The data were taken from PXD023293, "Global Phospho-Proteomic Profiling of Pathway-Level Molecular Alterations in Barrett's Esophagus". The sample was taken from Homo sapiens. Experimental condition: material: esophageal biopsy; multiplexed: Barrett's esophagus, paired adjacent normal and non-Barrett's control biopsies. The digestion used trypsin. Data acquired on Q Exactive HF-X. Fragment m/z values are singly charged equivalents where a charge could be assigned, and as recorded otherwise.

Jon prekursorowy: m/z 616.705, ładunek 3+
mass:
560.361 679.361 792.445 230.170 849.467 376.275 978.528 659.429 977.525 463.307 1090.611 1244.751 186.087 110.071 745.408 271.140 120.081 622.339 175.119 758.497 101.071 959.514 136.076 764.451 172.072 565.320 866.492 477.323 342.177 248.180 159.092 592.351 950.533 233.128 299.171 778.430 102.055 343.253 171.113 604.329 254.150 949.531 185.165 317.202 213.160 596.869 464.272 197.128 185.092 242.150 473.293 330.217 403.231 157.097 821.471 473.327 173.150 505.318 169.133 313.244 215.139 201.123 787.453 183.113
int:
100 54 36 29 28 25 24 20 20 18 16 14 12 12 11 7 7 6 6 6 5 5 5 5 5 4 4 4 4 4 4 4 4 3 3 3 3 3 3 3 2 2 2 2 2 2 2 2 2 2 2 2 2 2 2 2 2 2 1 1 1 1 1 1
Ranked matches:
  [+229.1629]-SFTGGLGQLVVPSK[+229.1629] (very high, 99%)
PTMs: a TMT 6/10/11-plex tag on the N-terminus and a TMT 6/10/11-plex tag on K14 | Cleavages seen: 13 of 13 | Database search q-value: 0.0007 | Precursor neutral mass: 1847.093 Da | Order not shown by the fragments: none
Fragment annotation: 376.275 y1 | 463.307 y2 | 560.361 y3 | 659.429 y4 | 330.217 y4++ | 758.497 y5 | 317.202 b1 | 464.272 b2 | 565.320 b3 | 622.339 b4 | 679.361 b5 | 792.445 b6 | 849.467 b7 | 977.525 b8 | 1090.611 b9 | 604.329 b4-H2O | 959.514 b8-H2O | 764.451 a6 | 821.471 a7 | 949.531 a8 | 157.097 int PS-CO | 169.133 int VP-CO | 171.113 int GL | 185.092 int PS | 185.165 int LV-CO | 186.087 int GQ | 197.128 int VP | 213.160 int LV | 242.150 int QL | 299.171 int LGQ | 101.071 immonium Q | 120.081 immonium F | 230.170 tag ion | 978.528 b8 iso1